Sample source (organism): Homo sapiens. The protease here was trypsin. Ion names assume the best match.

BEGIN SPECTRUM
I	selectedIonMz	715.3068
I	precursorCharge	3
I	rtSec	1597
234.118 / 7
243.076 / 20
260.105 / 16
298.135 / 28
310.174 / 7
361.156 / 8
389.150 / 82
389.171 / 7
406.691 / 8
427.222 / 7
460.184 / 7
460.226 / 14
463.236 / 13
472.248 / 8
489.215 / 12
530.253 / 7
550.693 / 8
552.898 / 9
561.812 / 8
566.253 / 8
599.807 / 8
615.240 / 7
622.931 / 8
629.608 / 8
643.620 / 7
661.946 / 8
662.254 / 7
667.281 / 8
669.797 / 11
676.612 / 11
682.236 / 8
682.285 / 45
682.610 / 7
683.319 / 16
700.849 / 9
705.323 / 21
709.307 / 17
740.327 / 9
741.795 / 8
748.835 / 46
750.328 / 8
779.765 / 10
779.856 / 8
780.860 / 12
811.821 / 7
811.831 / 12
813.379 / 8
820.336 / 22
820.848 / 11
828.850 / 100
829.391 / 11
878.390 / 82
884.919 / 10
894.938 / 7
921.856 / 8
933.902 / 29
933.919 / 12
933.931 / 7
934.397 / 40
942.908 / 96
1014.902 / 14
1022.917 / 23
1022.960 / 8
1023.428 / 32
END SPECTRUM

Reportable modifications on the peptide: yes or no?
Yes, report carbamidomethylation on C2, carbamidomethylation on C5 and phosphorylation on Y8.

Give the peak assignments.
260.105 = b2, 361.156 = a3, 389.150 = b3, 406.691 = y6++, 463.236 = y7++, 669.797 = y10++, 682.285 = y16+++, 705.323 = y11++, 709.307 = parent-H2O+++, 740.327 = y12-NH3++, 748.835 = y12++, 820.336 = y13-NH3++, 828.850 = y13++, 878.390 = y14++, 933.902 = y15-H2O++, 934.397 = y15-NH3++, 942.908 = y15++, 1022.917 = y16++

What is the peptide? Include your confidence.
VC(+57.02)EVC(+57.02)SAY(+79.97)LGLHDNDRR
Confidence in the match: confident, 99%
Lower-ranked matches: -